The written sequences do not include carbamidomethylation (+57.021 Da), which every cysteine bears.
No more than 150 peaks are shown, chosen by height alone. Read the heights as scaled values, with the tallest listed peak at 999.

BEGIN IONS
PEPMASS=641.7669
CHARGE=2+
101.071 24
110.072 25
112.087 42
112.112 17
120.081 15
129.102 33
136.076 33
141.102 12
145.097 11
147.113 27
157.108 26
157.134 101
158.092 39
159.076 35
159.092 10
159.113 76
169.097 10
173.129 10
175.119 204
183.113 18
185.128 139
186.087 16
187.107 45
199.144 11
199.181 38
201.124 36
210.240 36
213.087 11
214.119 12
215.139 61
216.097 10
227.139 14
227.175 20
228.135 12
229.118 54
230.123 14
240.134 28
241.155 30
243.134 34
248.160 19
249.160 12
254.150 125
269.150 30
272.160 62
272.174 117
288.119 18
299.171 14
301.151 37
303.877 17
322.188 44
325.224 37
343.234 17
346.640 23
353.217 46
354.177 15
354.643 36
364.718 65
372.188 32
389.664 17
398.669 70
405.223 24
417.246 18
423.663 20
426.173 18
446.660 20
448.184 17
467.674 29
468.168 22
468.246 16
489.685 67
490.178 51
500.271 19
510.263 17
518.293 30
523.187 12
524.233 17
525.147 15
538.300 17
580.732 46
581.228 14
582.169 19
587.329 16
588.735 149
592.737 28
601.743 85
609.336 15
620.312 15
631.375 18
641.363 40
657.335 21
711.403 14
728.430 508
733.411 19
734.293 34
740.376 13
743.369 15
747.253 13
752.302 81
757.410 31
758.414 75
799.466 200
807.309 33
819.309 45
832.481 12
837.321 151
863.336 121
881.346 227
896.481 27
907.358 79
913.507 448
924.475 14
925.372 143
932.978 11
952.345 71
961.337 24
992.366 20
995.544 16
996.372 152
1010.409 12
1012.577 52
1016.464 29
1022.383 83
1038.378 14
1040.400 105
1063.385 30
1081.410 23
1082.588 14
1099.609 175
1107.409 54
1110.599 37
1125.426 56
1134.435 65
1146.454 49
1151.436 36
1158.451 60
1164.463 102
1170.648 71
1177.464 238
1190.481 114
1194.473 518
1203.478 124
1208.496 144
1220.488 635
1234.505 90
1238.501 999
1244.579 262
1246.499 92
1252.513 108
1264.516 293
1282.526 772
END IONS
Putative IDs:
#1 IEDETFSTFR + a calcium ion in place of two protons (+37.947 Da) (site open) (prob. 40%)
Neutral mass: 1281.519 Da
Peaks accounted for:
m/z 1282.526: precursor
m/z 175.119: y(1)
m/z 925.372: y(7)
m/z 1040.400: y(8)
m/z 1022.383: y(8)-18
m/z 907.358: y(7)-18
m/z 215.139: a(2)
m/z 322.188: y(2)
m/z 112.087: R-17 immonium
m/z 158.092: y(1)-17
m/z 1151.436: y(9)-18
m/z 243.134: b(2)
m/z 157.108: y(1)-18
m/z 961.337: b(8)
m/z 405.223: y(3)-18
m/z 657.335: y(5)
m/z 510.263: y(4)
m/z 120.081: F immonium
m/z 525.147: b(4)
m/z 740.376: y(6)-18

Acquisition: This one is from Candidatus Nitrosocaldus cavascurensis. Sample conditions: material: cell membrane fraction; medium: freshwater medium with 1 mM ammonium chloride and 1 mM pyruvate; setting: bioreactor batch culture at 68 °C, pH 7.0; extract: n-dodecyl-beta-D-maltoside solubilized membrane proteins, blue-native PAGE gel bands. Digested with trypsin. Instrument: Q Exactive HF. Processing: isotope clusters collapsed and converted to charge 1; other peaks left as measured.